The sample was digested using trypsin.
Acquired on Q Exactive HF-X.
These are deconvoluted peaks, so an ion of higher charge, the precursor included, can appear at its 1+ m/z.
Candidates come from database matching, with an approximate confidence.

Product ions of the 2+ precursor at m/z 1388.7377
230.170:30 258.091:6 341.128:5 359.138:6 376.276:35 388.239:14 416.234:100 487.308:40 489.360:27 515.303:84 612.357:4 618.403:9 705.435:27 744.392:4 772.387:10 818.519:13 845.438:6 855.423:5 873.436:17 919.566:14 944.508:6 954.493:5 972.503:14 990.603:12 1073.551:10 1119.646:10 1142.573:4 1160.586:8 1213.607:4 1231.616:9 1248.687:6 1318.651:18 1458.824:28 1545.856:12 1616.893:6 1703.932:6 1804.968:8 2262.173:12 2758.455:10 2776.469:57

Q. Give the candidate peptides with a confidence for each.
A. [+229.1629]-GEVPC[+57.0215]TVTSASPLEEATLSELK[+229.1629] (99%)

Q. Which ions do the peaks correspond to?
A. {"b2": 416.23, "b3": 515.30, "precursor": 2776.47, "a3": 487.31, "y1": 376.28, "tag ion": 230.17, "y11": 1458.82, "y2": 489.36, "y4": 705.44, "b11": 1318.65, "b6": 873.44, "b7": 972.50, "y6": 919.57, "a2": 388.24, "y5": 818.52, "y12": 1545.86, "y19": 2262.17, "y7": 990.60, "b5": 772.39, "b8": 1073.55, "y8": 1119.65, "y3": 618.40, "b10": 1231.62, "y15": 1804.97, "b9": 1160.59, "a6": 845.44, "y13": 1616.89, "internal-PC[+57.0215]": 258.09, "internal-PC[+57.0215]T": 359.14, "y14": 1703.93, "y9": 1248.69, "a7": 944.51, "b6-H2O": 855.42, "internal-PC[+57.0215]T-H2O": 341.13, "b7-H2O": 954.49, "a5": 744.39, "b10-H2O": 1213.61, "b4": 612.36, "b9-H2O": 1142.57}

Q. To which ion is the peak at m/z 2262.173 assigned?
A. m/z 2262.173 represents y19, namely the last 19 residues (PCTVTSASPLEEATLSELK), charge 1+.

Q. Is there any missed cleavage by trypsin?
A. The peptide contains none.